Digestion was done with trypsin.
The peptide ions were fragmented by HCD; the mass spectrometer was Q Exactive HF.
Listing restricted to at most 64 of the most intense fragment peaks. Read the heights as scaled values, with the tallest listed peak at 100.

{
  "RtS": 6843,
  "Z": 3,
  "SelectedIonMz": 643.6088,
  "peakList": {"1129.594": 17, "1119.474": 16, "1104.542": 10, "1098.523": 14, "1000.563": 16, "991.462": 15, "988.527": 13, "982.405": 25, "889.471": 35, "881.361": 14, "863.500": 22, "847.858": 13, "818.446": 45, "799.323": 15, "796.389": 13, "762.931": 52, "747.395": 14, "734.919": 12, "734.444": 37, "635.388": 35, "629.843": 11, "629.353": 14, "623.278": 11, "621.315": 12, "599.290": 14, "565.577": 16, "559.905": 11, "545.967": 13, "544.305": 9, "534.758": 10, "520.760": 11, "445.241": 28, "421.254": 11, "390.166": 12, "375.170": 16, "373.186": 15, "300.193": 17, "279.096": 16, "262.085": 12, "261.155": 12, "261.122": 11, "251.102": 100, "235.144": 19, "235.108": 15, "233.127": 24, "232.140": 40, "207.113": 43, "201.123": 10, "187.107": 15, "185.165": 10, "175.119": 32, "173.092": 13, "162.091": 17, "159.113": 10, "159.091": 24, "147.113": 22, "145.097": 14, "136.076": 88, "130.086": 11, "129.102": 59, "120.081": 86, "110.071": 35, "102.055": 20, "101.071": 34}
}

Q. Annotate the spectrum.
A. 102.055 -> Imm-E | 110.071 -> Imm-H | 120.081 -> Imm-F | 136.076 -> Imm-Y | 159.091 -> Imm-W | 175.119 -> y1 | 207.113 -> a2 | 232.140 -> y2 | 235.108 -> b2 | 390.166 -> int(PYE) | 565.577 -> y13^3+ | 623.278 -> y5 | 847.858 -> y13^2+ | 881.361 -> y7 | 982.405 -> y8 | 1119.474 -> y9

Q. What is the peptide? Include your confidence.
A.
1) FSPYEWHTEEFEDGR 0.99
Probable co-eluting peptide: DYQGPLKEHEVTIFVR (3+), giving 279.096 -> b2 | 421.254 -> y3 | 635.388 -> y5 | 863.500 -> y7 | 1000.563 -> y8 | 1129.594 -> y9